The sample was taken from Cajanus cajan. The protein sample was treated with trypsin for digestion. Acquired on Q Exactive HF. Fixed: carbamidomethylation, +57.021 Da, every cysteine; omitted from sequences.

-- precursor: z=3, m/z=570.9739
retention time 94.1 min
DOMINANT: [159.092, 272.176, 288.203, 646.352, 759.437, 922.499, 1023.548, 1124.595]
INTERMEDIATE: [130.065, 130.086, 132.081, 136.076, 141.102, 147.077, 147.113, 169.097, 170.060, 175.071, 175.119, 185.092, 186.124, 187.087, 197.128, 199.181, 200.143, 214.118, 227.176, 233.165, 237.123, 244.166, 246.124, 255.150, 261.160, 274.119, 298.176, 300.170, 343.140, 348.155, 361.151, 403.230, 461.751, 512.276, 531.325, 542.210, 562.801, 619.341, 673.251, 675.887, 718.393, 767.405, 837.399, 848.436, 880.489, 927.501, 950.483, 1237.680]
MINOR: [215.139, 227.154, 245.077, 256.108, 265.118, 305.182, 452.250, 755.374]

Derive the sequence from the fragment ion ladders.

For precursor m/z 570.9739 and charge 3+: neutral mass 1709.900 Da.

y fragments, read from the C-terminus, starting with one water and one proton (19.018):
y1 175.119: +156.101 = R
y2 288.203: +113.084 = L/I
y3 403.230: +115.027 = D
y4 531.325: +128.095 = K
y5 646.352: +115.027 = D
y6 759.437: +113.085 = L/I
y7 922.499: +163.062 = Y
y8 1023.548: +101.049 = T
y9 1124.595: +101.047 = T
y10 1237.680: +113.085 = L/I
Whole peptide (MH+) minus the last y ion: 473.23 = a gap (residues unknown)

From a start of one proton (1.007), the b ions read from the N-terminal end:
b2 175.071: +174.064 = perhaps S + S
b3 361.151: +186.080 = W

Between the cleavages of b 361.151 and y 1237.680, by the precursor mass: 113.08 = L/I

Together the steps give [gap 174.064]WLLTTYLDKDLR, with each open stretch written as its mass. L stands for leucine or isoleucine, which have the same mass.

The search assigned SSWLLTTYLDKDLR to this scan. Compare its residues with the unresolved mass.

The gap of 174.064 is SS, calculated 174.064.
Whole peptide: calculated 1709.899 Da, measured 1709.900.

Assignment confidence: almost certain, 99%
Marked peaks: {"imm Y": 136.076, "a2+": 147.077, "imm W": 159.092, "b2+": 175.071, "y1+": 175.119, "internal-LT-H2O": 197.128, "internal-LL-CO": 199.181, "internal-LT": 215.139, "internal-LL": 227.176, "internal-TY-CO": 237.123, "internal-SW-CO": 246.124, "internal-SW-H2O": 256.108, "internal-TY": 265.118, "internal-WL-CO": 272.176, "internal-SW": 274.119, "y2+": 288.203, "internal-WL": 300.170, "b3-H2O+": 343.140, "b3+": 361.151, "y3+": 403.230, "y7++": 461.751, "y8++": 512.276, "y4+": 531.325, "y9++": 562.801, "y10++": 619.341, "y5+": 646.352, "y11++": 675.887, "y6+": 759.437, "y7+": 922.499, "y8+": 1023.548, "y9+": 1124.595, "y10+": 1237.680}